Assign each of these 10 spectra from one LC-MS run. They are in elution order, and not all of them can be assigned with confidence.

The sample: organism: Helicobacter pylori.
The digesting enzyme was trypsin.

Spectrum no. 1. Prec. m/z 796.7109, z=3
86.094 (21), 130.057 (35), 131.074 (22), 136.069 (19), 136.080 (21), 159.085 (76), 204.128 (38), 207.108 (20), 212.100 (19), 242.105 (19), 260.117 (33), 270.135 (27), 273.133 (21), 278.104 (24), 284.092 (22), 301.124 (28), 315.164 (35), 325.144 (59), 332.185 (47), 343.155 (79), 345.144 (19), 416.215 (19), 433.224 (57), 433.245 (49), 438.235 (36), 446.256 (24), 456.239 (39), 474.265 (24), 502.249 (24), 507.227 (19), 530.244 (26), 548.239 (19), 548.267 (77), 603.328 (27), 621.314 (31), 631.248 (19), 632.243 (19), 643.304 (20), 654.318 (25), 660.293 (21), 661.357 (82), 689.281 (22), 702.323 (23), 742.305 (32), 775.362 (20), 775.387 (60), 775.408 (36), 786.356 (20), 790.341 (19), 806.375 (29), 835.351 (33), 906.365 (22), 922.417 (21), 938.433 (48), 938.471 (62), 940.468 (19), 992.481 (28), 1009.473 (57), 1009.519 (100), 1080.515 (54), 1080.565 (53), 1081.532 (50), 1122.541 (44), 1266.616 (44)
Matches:
  SATTLFGSGWNWAAYNLDTQK[Carbamidomethyl] [very low, 35%]
Interpreted peaks:
* 433.245 = y3
* 548.267 = y4
* 661.357 = y5
* 775.387 = y6
* 938.471 = y7
* 1009.519 = y8
* 1080.515 = y9
* 1266.616 = y10
* 474.265 = b5
* 621.314 = b6
* 1122.541 = b11
* 315.164 = y2-NH3
* 416.215 = y3-NH3
* 992.481 = y8-NH3
* 775.362 = y12-NH3++
* 343.155 = b4-H2O
* 456.239 = b5-H2O
* 603.328 = b6-H2O
* 345.144 = int DTQ
* 86.094 = imm. L/I

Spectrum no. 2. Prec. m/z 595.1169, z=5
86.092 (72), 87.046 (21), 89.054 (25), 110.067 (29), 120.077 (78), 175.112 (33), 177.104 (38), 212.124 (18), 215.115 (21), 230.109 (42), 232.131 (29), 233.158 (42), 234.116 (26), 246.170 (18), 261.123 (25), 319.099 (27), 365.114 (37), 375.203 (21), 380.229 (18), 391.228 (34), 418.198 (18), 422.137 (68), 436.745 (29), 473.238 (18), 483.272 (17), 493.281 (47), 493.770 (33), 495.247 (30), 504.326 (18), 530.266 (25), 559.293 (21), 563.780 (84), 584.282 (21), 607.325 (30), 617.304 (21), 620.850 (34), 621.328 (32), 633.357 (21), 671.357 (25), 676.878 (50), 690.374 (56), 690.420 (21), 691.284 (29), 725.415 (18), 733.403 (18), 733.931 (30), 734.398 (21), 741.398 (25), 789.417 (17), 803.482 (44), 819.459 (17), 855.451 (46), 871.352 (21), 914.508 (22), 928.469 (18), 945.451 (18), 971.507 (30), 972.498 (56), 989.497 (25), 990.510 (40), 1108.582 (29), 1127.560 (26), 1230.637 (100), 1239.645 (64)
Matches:
  FIQRDEVTHLILFQNMIN[Deamidated]ALRNER [very low, 25%]
  FIQRDEVTHLILFQNMINALRNER with an M+1 precursor [very low, 20%]
  FIQRDEVTHLILFQN[Deamidated]MINALRNER [very low, 15%]
  FIQRDEVTHLILFQ[Deamidated]NMINALRNER [very low, 5%]
Interpreted peaks, taking the likeliest candidate:
* 418.198 = y3
* 493.770 = y8++
* 559.293 = y9++
* 989.497 = b8
* 495.247 = b8++
* 563.780 = b9++
* 1239.645 = b10
* 676.878 = b11++
* 733.403 = b12++
* 741.398 = y6-NH3
* 855.451 = y7-H2O
* 914.508 = y15-H2O++
* 971.507 = b8-H2O
* 233.158 = a2
* 120.077 = imm. F

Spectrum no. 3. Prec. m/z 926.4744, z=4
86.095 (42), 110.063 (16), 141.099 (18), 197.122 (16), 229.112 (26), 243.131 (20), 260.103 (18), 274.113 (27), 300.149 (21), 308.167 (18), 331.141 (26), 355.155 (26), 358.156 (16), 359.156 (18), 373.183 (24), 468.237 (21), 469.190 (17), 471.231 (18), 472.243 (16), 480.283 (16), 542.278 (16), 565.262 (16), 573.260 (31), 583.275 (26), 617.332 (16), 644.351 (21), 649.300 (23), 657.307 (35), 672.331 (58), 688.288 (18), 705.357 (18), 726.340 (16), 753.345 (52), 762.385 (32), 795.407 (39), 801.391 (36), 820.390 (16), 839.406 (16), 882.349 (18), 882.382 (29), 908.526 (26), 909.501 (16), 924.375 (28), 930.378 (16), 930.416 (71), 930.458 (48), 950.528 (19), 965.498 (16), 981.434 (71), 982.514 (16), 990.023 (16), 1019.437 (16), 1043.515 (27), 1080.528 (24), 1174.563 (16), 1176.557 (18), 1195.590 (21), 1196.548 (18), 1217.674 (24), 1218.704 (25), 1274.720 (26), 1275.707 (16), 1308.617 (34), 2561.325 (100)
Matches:
  IC[Carbamidomethyl]VAEVEEIVPAGELDPDEIH[Carbamidomethyl]LPGIYVQHIYK [very low, 25%]
  IC[Carbamidomethyl]VAEVEEIVPAGELDPDE[Carbamidomethyl]IHLPGIYVQHIYK [very low, 5%]
  IC[Carbamidomethyl]VAEVEEIVPAGELDPD[Carbamidomethyl]EIHLPGIYVQHIYK [very low, 5%]
Interpreted peaks, taking the likeliest candidate:
* 950.528 = y7
* 1217.674 = y10
* 990.023 = y16++
* 2561.325 = y22
* 573.260 = b5
* 672.331 = b6
* 801.391 = b7
* 930.416 = b8
* 1043.515 = b9
* 644.351 = a6
* 542.278 = int QHIY
* 583.275 = int PAGELD
* 649.300 = int PDEIH[Carbamidomethyl]
* 762.385 = int PDEIH[Carbamidomethyl]L
* 86.095 = imm. L/I

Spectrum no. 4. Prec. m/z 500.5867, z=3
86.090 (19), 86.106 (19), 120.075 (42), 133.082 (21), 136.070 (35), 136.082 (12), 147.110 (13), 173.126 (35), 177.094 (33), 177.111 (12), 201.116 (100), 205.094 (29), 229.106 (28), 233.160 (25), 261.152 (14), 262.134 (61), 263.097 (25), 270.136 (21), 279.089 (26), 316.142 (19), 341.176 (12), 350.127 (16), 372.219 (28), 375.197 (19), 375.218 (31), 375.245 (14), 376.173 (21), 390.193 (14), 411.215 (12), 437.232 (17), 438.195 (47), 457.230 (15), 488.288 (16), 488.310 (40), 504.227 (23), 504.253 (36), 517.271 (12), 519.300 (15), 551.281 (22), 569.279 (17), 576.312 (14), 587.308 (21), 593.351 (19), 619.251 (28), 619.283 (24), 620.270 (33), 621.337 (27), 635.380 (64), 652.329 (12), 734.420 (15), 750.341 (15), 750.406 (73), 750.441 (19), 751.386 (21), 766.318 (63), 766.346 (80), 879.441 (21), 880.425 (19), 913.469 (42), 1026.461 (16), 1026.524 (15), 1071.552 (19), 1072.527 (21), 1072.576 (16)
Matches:
  GFLGVFLFDNNEK [medium, 70%]
  DLSLSAYDFLIDK [very low, 5%]
Interpreted peaks, taking the likeliest candidate:
* 147.110 = y1
* 390.193 = y3
* 504.227 = y4
* 619.251 = y5
* 766.346 = y6
* 1026.461 = y8
* 205.094 = b2
* 375.197 = b4
* 621.337 = b6
* 734.420 = b7

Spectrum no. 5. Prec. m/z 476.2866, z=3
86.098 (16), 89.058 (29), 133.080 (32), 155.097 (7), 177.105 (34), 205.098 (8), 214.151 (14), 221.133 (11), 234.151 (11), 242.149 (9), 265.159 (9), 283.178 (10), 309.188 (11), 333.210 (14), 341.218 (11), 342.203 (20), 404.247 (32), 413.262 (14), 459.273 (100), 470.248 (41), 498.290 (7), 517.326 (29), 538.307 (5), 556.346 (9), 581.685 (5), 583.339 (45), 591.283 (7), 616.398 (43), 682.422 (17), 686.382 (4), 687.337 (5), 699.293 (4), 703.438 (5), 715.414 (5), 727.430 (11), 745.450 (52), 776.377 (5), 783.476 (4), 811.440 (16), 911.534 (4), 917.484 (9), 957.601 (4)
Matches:
  [Carbamidomethyl]-ALVELVEVLAVSK [medium, 75%]
Interpreted peaks:
* 333.210 = y3
* 404.247 = y4
* 517.326 = y5
* 616.398 = y6
* 745.450 = y7
* 957.601 = y9
* 242.149 = b2
* 341.218 = b3
* 470.248 = b4
* 583.339 = b5
* 682.422 = b6
* 811.440 = b7
* 727.430 = y7-H2O
* 214.151 = a2
* 342.203 = int LVE
* 86.098 = imm. L/I

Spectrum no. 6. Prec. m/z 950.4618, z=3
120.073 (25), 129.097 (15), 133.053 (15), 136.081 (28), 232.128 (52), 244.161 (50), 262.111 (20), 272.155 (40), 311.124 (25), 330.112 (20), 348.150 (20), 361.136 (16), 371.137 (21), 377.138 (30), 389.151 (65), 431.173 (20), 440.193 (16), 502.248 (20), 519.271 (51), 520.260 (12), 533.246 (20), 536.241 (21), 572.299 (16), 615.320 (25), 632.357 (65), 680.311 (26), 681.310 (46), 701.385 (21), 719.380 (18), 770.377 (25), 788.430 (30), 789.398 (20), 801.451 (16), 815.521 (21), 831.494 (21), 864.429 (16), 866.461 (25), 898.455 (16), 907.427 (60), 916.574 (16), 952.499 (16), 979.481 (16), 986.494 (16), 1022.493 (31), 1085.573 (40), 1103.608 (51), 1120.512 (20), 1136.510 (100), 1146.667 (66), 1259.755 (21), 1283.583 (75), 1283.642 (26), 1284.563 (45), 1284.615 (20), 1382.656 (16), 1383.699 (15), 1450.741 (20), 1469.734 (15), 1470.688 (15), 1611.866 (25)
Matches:
  [Carbamidomethyl]-NPHLLSSPTVYNSVFNDVQFWDGR [very low, 25%]
  NPH[Carbamidomethyl]LLSSPTVYNSVFNDVQFWDGR [very low, 15%]
Interpreted peaks, taking the likeliest candidate:
* 533.246 = y4
* 680.311 = y5
* 907.427 = y7
* 1136.510 = y9
* 1283.583 = y10
* 1382.656 = y11
* 1022.493 = y17++
* 519.271 = b4
* 632.357 = b5
* 719.380 = b6
* 389.151 = b3-NH3
* 502.248 = b4-NH3
* 615.320 = b5-NH3
* 701.385 = b6-H2O
* 789.398 = b7-NH3
* 986.494 = b9-H2O
* 1085.573 = b10-H2O

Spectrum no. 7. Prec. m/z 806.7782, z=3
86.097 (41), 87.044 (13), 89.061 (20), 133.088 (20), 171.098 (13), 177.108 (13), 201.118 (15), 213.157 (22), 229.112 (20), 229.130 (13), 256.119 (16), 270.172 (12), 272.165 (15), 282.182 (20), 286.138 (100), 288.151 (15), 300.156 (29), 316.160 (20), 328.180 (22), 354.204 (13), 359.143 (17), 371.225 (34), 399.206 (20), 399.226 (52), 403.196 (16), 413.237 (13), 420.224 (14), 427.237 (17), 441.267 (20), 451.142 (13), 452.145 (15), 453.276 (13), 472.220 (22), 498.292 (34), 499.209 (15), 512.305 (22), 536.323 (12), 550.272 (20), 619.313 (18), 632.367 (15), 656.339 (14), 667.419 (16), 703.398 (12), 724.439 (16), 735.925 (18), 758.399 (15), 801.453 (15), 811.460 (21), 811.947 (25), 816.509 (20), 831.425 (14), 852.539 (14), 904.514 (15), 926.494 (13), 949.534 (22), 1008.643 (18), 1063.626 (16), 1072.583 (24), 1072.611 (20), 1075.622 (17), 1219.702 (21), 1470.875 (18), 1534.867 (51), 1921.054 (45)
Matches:
  VADLVLWSPAFFGVK[Carbamidomethyl]PNM[Oxidation]IIK [very low, 30%]
Interpreted peaks:
* 1072.611 = y9
* 1219.702 = y10
* 1534.867 = y13
* 811.460 = y14++
* 1921.054 = y16
* 286.138 = b3
* 399.226 = b4
* 498.292 = b5
* 667.419 = y6-CH4SO
* 852.539 = y7-CH4SO
* 300.156 = int ADL
* 359.143 = int PNM[Oxidation]
* 86.097 = imm. L/I

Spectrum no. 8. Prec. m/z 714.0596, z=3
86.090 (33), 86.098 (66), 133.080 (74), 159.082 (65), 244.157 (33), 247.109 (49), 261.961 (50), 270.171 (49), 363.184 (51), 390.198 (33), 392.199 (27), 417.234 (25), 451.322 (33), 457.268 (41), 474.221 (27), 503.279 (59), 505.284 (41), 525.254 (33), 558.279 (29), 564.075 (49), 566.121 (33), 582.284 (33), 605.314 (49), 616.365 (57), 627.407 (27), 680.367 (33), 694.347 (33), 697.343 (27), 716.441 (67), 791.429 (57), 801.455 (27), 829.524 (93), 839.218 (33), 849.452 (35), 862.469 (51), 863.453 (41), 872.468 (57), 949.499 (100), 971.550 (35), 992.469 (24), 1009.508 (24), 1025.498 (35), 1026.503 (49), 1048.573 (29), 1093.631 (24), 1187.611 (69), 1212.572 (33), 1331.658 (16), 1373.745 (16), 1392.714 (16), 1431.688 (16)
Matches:
  LQQNDIQGEWVLVLLNEK with an M+1 precursor [low, 60%]
Interpreted peaks:
* 390.198 = y3
* 503.279 = y4
* 616.365 = y5
* 949.499 = y16++
* 1026.503 = b9
* 1212.572 = b10
* 694.347 = b6-H2O
* 86.098 = imm. L/I

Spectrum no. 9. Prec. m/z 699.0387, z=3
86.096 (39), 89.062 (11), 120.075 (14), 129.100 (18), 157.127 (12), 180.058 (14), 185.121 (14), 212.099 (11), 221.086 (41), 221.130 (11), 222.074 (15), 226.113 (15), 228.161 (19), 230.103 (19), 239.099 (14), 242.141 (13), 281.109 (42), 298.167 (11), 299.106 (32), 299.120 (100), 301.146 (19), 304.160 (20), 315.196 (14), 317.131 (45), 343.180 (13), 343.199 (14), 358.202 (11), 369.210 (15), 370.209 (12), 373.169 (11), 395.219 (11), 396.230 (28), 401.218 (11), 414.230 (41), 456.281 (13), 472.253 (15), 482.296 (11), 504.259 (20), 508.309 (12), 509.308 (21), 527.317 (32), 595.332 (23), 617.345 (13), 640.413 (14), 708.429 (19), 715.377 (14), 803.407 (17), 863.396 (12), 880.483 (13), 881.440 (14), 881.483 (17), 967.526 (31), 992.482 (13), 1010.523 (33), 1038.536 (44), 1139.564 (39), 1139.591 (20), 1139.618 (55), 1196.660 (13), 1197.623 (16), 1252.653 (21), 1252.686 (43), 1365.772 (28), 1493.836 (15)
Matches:
  [Carbamidomethyl]-VVSFPQALSVEYTLLEDK [low, 40%]
Interpreted peaks:
* 504.259 = y4
* 617.345 = y5
* 1010.523 = y8
* 803.407 = y14++
* 343.199 = b3
* 715.377 = b6
* 373.169 = y3-H2O
* 992.482 = y8-H2O
* 472.253 = b4-H2O
* 881.483 = b8-H2O
* 1197.623 = b11-NH3
* 129.100 = a1
* 315.196 = a3
* 86.096 = imm. L/I

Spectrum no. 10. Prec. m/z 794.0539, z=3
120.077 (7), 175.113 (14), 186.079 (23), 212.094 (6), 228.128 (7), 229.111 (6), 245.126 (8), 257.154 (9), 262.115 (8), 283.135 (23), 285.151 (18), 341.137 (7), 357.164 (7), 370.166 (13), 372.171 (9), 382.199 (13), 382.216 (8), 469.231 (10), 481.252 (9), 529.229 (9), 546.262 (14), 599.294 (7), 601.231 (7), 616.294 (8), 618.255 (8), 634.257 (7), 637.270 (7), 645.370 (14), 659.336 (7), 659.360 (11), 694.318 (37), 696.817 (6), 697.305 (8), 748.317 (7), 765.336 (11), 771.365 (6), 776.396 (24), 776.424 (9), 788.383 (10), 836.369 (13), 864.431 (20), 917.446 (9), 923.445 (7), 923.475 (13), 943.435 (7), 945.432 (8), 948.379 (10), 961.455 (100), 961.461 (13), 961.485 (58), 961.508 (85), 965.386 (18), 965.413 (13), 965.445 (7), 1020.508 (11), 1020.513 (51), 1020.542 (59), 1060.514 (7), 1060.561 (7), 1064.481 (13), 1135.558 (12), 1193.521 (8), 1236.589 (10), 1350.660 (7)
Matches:
  [Carbamidomethyl]-AGVFNIEELNTDPFMEELVR [medium, 70%]
Interpreted peaks:
* 776.396 = y6
* 923.475 = y7
* 1020.513 = y8
* 1135.558 = y9
* 1236.589 = y10
* 1350.660 = y11
* 285.151 = b3
* 546.262 = b5
* 659.360 = b6
* 788.383 = b7
* 917.446 = b8
* 771.365 = b7-NH3